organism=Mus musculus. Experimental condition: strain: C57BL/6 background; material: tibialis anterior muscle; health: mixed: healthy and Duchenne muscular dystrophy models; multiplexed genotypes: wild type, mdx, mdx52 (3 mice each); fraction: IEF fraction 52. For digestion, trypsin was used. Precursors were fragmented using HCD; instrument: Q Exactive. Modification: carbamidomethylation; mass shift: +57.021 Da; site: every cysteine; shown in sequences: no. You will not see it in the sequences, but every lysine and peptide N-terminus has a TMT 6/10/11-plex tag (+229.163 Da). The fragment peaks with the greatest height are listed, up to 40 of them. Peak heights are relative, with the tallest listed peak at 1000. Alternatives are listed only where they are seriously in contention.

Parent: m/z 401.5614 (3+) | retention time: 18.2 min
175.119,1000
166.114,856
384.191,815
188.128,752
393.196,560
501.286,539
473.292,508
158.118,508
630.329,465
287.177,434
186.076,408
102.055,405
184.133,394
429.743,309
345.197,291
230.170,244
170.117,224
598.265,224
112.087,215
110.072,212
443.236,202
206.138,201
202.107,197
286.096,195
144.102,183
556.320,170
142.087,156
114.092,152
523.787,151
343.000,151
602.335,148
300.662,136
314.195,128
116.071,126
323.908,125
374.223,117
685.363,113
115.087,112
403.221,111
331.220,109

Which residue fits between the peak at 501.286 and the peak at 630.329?
With a residue mass of 129.043, glutamate (E) matches the gap of 129.043.

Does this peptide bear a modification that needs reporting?
No, none to report.

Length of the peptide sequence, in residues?
Residue count: 8.

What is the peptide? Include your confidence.
- DGVEIERR - very strong

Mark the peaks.
y1 (175.12) | y2 (331.22) | y2++ (166.11) | y4++ (287.18) | y7++ (429.74) | b1 (345.20) | b3 (501.29) | b4 (630.33) | y2-NH3 (314.20) | y3-NH3 (443.24) | y4-NH3 (556.32) | y5-NH3 (685.36) | a2 (374.22) | a3 (473.29) | a4 (602.34) | Imm-E (102.06) | Imm-R-NH3 (112.09) | intact tag (230.17)

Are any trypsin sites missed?
1, on the C-terminal side of R7.

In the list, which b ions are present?
b1, b3 and b4.

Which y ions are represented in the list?
y1, y2, y4 and y7.